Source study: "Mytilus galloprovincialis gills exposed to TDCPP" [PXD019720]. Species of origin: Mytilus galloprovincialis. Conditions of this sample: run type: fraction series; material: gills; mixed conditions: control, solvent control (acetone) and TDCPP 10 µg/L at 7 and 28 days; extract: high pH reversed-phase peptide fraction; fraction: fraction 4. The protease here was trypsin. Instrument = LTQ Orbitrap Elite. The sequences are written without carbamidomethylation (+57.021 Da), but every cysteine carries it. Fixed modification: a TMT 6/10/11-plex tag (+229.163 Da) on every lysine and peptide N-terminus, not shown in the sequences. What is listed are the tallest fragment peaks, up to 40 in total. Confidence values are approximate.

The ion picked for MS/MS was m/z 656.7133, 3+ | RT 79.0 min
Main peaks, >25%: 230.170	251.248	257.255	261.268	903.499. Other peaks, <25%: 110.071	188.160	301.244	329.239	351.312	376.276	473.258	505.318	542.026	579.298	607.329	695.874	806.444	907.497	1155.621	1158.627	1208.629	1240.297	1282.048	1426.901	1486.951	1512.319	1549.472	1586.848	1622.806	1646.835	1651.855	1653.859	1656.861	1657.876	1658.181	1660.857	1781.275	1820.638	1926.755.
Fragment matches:
ion	m/z
cleaved tag	230.170
y6	903.499
b3	607.329
y1	376.276
a1	301.244
y5	806.444
b1	329.239
y2	505.318
Possible sequences:
#1 VYDTKPAETEK (confidence 90%)
Calculated mass: 1967.1184 Da; Mass error: -0.2 ppm; Matched intensity: 22%; Measured neutral mass: 1967.118 Da